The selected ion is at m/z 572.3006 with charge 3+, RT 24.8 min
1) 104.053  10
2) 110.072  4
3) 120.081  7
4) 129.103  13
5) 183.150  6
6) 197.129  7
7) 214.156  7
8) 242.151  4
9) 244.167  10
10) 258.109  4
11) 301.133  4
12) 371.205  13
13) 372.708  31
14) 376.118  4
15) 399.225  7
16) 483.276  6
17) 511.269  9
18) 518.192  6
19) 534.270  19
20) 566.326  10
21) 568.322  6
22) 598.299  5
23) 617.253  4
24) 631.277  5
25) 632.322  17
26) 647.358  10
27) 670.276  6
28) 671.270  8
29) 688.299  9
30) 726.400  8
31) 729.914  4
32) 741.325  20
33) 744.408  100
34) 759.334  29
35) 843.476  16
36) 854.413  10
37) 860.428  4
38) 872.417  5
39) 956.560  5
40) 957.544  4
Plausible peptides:
1. QIMEDAAIVPIYHSK (99%)
Mods: none | Theoretical neutral mass: 1713.8760 Da | Precursor error: +2.3 ppm | Share of listed intensity explained: 78% | Backbone bonds with an ion: 8 of 14 | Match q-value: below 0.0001 | From protein: Periplasmic oligopeptide-binding protein (DEACI_1014, A0A8S0WWL1) | Position in protein: 517-531 | Organism: Acididesulfobacillus acetoxydans
Fragment assignments: imm M at 104.053 | imm H at 110.072 | y1-H2O at 129.103 | VP internal at 197.129 | a2 at 214.156 | b2 at 242.151 | DAA internal at 258.109 | YH internal at 301.133 | y3 at 371.205 | y6²⁺ at 372.708 | MED internal at 376.118 | PIYH internal at 511.269 | y4 at 534.270 | PIYHS internal at 598.299 | y5 at 647.358 | b6-NH3 at 671.270 | b6 at 688.299 | y6-H2O at 726.400 | b7-H2O at 741.325 | y6 at 744.408 | b7 at 759.334 | y7 at 843.476 | b8-H2O at 854.413 | b8 at 872.417 | y8 at 956.560

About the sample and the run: Organism of origin: Acididesulfobacillus acetoxydans. Experimental condition: strain: DSM 29876; material: cells; medium: anoxic basal medium with glycerol and yeast extract; time: mid-exponential phase; treatment: sulfate as electron acceptor (20 mM sulfate). Protease used: trypsin. MS instrument: Orbitrap Exploris 480 | fragmentation: HCD.